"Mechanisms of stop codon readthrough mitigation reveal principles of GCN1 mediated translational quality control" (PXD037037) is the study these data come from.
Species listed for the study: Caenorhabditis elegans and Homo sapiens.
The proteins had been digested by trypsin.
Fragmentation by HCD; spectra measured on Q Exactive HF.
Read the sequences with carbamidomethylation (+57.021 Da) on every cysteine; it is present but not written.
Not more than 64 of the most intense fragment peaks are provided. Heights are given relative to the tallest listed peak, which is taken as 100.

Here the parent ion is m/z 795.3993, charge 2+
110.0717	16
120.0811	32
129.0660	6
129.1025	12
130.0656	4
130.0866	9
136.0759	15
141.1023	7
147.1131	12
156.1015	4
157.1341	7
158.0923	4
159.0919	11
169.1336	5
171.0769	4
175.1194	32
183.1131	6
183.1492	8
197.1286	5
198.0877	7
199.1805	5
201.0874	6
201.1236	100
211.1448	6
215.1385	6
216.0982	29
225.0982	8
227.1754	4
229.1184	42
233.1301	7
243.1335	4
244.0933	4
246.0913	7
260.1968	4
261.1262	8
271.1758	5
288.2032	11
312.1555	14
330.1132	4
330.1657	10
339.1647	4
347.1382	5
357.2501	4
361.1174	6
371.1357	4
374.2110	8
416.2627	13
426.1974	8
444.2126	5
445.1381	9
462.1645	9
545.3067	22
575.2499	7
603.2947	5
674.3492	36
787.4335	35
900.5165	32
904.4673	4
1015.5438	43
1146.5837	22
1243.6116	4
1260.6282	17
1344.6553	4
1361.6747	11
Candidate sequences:
* DITNMDLLEEQIR, confident, 99%
Modified residues: none
Chemical formula: C66H112N18O25S
Bond coverage: 11 of 12
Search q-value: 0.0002
Source protein: Cytochrome c oxidase assembly protein COX20, mitochondrial (C26B2.7, Q18196)
Location: 32-44
Residues whose order the peaks leave open: D1-I2
Peaks accounted for: 158.0923 y1-NH3, 175.1194 y1, 197.1286 int IT-H2O, 198.0877 int TN-H2O, 199.1805 int LL-CO, 201.1236 a2, 215.1385 int IT, 216.0982 int TN, 227.1754 int LL, 229.1184 b2, 243.1335 int LE, 246.0913 int NM, 271.1758 y2-NH3, 288.2032 y2, 312.1555 b3-H2O, 330.1657 b3, 347.1382 int TNM, 361.1174 int NMD, 416.2627 y3, 426.1974 b4-H2O, 444.2126 b4, 462.1645 int TNMD, 545.3067 y4, 575.2499 b5, 674.3492 y5, 787.4335 y6, 900.5165 y7, 1015.5438 y8, 1146.5837 y9, 1243.6116 y10-NH3, 1260.6282 y10, 1344.6553 y11-NH3, 1361.6747 y11